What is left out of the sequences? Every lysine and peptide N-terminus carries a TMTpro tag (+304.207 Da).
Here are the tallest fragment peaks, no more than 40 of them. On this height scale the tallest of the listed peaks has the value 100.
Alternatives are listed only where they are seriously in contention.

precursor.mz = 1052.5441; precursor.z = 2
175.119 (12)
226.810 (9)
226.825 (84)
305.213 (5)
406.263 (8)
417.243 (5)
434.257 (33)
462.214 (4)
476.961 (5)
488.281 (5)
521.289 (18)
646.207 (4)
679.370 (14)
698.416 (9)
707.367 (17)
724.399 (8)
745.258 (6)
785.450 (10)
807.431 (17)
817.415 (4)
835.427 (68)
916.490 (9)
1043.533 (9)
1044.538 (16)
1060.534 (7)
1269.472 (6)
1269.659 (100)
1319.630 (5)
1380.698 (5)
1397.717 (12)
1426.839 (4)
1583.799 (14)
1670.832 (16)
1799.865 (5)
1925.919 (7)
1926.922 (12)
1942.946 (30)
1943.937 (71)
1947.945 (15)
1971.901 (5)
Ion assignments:
| m/z | ion |
|---|---|
| 175.119 | y1+ |
| 417.243 | y3+ |
| 488.281 | y4+ |
| 698.416 | y6+ |
| 785.450 | y7+ |
| 916.490 | y8+ |
| 1044.538 | y9+ |
| 1269.659 | y11+ |
| 1397.717 | y12+ |
| 1583.799 | y13+ |
| 1670.832 | y14+ |
| 434.257 | b1+ |
| 521.289 | b2+ |
| 707.367 | b3+ |
| 835.427 | b4+ |
| 1060.534 | b6+ |
| 1319.630 | b8+ |
| 1380.698 | y12-NH3+ |
| 817.415 | b4-H2O+ |
| 406.263 | a1+ |
| 679.370 | a3+ |
| 807.431 | a4+ |
| 1043.533 | p-H2O++ |
| 305.213 | tag ion |
Candidates:
1) ESWQPQQMSPLALER (prob. 99%)
PTMs: only the fixed ones
Calculated mass: 2103.0744 Da
Matched intensity: 60%
Backbone bonds with an ion: 11 of 14
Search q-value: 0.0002
Stretches of unproven order: P5-Q6, P10-L11, L13-E14

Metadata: Protein digestion was performed with trypsin. Instrument for these spectra: Orbitrap Fusion Lumos.